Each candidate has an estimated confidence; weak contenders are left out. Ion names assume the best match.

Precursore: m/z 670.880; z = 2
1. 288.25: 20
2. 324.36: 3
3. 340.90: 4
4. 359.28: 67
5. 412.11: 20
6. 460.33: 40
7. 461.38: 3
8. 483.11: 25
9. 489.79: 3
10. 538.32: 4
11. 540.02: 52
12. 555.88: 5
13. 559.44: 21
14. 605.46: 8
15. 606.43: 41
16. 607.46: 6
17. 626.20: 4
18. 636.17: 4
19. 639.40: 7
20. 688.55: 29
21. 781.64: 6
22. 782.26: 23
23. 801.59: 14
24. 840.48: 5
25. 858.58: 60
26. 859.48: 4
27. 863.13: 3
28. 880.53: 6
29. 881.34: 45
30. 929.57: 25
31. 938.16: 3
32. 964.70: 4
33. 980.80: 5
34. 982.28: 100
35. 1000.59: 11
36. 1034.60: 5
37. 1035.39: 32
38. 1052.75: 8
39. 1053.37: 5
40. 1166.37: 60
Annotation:
ion	m/z
y2	288.25
y3	359.28
y4	460.33
y5	559.44
y6	688.55
y7	801.59
y8	858.58
y9	929.57
y10	1000.59
b4	412.11
b5	483.11
b8	782.26
b9	881.34
y8-H2O	840.48
y11-H2O++	555.88
b3-NH3	324.36
b10-H2O	964.70
y4 isotope	461.38
y8 isotope	859.48
Proposed peptides:
  (fo)-ALQAAGLEVTAIR (90%)
Modified residues: formylation on the N-terminus; Elemental formula: C58H101N17O19; Matched intensity: 54%; Protein's organism: Bacillus subtilis; Residues whose order the peaks leave open: A1-Q3, I12-R13

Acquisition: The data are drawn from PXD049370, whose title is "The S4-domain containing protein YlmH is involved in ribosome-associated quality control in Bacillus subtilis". Organism of origin: Bacillus subtilis subsp. subtilis str. 168. Conditions of this sample: strain: 168; material: cells; medium: LB; extract: anti-FLAG affinity pull-down, in-gel tryptic digest. Protease: trypsin. Instrument = Q Exactive Plus. Low-resolution MS/MS; allow 0.5 m/z on fragment masses.